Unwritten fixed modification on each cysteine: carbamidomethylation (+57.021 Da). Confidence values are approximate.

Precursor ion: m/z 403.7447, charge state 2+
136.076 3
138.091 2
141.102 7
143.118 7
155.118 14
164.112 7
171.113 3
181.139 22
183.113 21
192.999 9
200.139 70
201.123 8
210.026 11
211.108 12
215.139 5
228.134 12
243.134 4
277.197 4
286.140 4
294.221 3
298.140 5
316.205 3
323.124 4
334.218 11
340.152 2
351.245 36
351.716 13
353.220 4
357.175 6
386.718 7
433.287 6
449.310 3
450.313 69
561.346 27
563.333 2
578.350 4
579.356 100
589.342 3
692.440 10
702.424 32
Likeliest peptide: NLEVGIR(+6.02) (confidence 99%)
Elemental formula: C28[13C]6H61N11O11; Calculated monoisotopic mass: 805.4753 Da; Precursor mass error: -0.6 ppm; Share of listed intensity explained: 73%; Bond coverage: 6 of 6; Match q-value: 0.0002; Protein: Leydig cell tumor 10 kDa protein homolog (C19orf53, Q9UNZ5)
Ions assigned:
136.076 3 none
138.091 2 none
141.102 7 none
143.118 7 int GI-CO
155.118 14 none
164.112 7 y1-NH3
171.113 3 int GI
181.139 22 y1
183.113 21 none
192.999 9 none
200.139 70 a2
201.123 8 none
210.026 11 none
211.108 12 b2-NH3
215.139 5 int LE-CO
228.134 12 b2
243.134 4 int LE
277.197 4 y2-NH3
286.140 4 int EVG
294.221 3 y2
298.140 5 none
316.205 3 none
323.124 4 none
334.218 11 y3-NH3
340.152 2 b3-NH3
351.245 36 y3
351.716 13 none
353.220 4 none
357.175 6 b3
386.718 7 none
433.287 6 y4-NH3
449.310 3 none
450.313 69 y4
561.346 27 y5-H2O
563.333 2 none
578.350 4 none
579.356 100 y5
589.342 3 none
692.440 10 y6
702.424 32 none

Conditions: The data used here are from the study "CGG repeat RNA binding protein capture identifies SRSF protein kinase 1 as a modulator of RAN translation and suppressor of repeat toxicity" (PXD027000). Sample: Homo sapiens. The study captures proteins bound to CGG repeat RNA inside cells to find regulators of repeat-associated non-AUG (RAN) translation in FXTAS. HEK293T cells were SILAC-labelled, with light cells expressing a PP7-tagged AUG-nLuc control RNA, medium cells a CGG100 repeat RNA and heavy cells a GGGGCC70 repeat RNA. Tagged RNAs were pulled down via FLAG-tagged PP7 coat protein under basal conditions or after thapsigargin-induced stress, in two independent experiments. The sample: strain: HEK293T; material: cells; extract: FLAG pull-down of PP7-tagged RNA. The digest was prepared with trypsin. Recorded with HCD fragmentation (instrument: Orbitrap Fusion).